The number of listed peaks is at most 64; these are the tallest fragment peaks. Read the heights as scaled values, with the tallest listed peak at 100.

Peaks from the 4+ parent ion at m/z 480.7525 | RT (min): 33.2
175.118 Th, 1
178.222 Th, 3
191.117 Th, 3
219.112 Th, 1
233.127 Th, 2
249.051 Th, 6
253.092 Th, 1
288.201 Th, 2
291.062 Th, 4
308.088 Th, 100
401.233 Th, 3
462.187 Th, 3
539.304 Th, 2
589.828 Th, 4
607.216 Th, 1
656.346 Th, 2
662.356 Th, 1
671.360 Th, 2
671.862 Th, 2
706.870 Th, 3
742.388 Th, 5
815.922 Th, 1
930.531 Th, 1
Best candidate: FAAFATNADRPVAHYLR
P(correct): 0.90
Modified residues: none | Calculated mass: 1918.9802 Da | Explained intensity: 12% | Backbone bonds with an ion: 7 of 16 | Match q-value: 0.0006 | Residues whose order the peaks leave open: F1-A2, N7-Y15
Ion assignments:
y13++ 742.388
a2 191.117
y12++ 706.870
y11++ 656.346
y2 288.201
b2 219.112
y1 175.118
y14++ 815.922

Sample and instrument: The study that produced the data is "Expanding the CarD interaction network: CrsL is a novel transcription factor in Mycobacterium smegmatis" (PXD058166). The specimen is from Mycolicibacterium smegmatis. The sample: material: cells; genotype: ApeB-FLAG; treatment: anhydrotetracycline induction; dose: 10 ng/mL anhydrotetracycline; time: stationary phase (24 h); medium: Middlebrook 7H9 with 0.2% glycerol and 0.05% Tween 80; extract: anti-FLAG immunoprecipitation eluate. Cleavage enzyme: trypsin. MS instrument: Orbitrap Fusion Lumos | fragmentation: HCD.